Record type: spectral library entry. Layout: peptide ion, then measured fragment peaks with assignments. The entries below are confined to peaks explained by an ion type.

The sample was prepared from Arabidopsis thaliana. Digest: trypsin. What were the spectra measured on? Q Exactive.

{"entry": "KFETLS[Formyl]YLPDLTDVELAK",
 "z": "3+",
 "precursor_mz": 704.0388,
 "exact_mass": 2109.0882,
 "mz_array": [326.17, 550.80, 559.35, 619.35, 674.38, 734.37, 775.42, 869.44, 879.43, 888.51, 897.44, 982.53, 992.51, 1003.53, 1010.52, 1082.58, 1100.59, 1222.60],
 "intensity_array": [54, 284, 101, 53, 150, 90, 324, 133, 76, 237, 378, 108, 50, 353, 309, 67, 999, 113],
 "assignment": ["int(LPD)", "y10++", "y5", "b5", "y6", "b6", "y7", "a7", "b7-H2O", "y8", "b7", "a8", "b8-H2O", "y9", "b8", "y10-H2O", "y10", "b10"]}
Match confidence: 0.85